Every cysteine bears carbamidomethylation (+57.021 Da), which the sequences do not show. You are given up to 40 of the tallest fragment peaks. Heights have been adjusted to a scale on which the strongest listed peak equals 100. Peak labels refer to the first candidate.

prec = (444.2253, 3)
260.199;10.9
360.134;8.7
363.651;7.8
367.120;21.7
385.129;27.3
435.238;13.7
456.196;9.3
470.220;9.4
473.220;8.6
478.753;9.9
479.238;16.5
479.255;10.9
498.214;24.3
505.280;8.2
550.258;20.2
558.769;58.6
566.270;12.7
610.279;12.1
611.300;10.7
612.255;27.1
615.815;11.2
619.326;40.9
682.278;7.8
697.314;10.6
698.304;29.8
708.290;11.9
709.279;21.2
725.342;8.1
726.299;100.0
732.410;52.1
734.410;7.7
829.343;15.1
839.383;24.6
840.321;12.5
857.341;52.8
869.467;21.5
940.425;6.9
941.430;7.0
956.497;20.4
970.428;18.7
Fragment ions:
y_2: 260.199
int(NNM): 360.134
int(CSH-18): 367.120
int(CSH): 385.129
y_7^2: 435.238
int(INNM): 473.220
y_8^2: 478.753
int(HINN): 479.238
y_8^2+i: 479.255
int(ICSH): 498.214
y_4: 505.280
y_9-17^2: 550.258
y_9^2: 558.769
y_5: 619.326
y_6: 732.410
y_7: 869.467
b_8: 940.425
b_8+i: 941.430
y_8: 956.497
Likeliest peptide: TICSHINNMIK
Confidence: 0.99
Mods: only the fixed ones
Chemical formula: C55H95N17O17S2
Error: +0.6 ppm
Cleavages seen: 8 of 10
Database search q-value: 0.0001
Precursor neutral mass: 1329.654 Da
Residues the ladder does not order: T1-I2, I10-K11

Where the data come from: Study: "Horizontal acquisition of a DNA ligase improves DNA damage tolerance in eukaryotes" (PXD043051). Sample source (organism): Adineta vaga. The sample was digested using trypsin. The experiment used timsTOF Pro as its mass spectrometer.